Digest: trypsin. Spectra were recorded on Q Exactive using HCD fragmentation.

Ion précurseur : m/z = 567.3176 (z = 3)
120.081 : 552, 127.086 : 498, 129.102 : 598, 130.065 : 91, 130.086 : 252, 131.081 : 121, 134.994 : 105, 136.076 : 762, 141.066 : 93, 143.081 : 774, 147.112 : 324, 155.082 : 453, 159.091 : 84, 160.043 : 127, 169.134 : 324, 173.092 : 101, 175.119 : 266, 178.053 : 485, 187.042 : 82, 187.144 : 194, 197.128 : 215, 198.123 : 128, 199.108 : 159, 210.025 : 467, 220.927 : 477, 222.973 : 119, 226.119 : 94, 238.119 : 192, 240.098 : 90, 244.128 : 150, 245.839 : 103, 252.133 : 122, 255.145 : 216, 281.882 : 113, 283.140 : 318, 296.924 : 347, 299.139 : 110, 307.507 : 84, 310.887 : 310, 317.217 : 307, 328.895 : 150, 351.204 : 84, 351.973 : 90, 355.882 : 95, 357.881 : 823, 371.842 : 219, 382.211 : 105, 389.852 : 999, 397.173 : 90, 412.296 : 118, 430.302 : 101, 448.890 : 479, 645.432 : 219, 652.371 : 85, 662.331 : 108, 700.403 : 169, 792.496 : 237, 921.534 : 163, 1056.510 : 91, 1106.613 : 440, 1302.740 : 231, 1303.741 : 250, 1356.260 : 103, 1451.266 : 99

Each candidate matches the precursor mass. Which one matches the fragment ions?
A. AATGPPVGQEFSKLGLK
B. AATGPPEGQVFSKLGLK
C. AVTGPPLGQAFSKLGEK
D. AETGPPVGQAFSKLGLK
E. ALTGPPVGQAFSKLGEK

Best fit: A

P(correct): 99%
Peak assignments:
143.08: b_2
129.10: y_1-H2O
120.08: imm. F
1106.61: y_10
147.11: y_1
283.14: b_4-H2O
317.22: y_3
130.09: y_1-NH3
1303.74: y_12 M+1
792.50: y_7
1302.74: y_12
645.43: y_6
700.40: y_13++
921.53: y_8
244.13: b_3
252.13: int. GPP
382.21: int. PVGQ
430.30: y_4
226.12: b_3-H2O
351.20: int. GPPV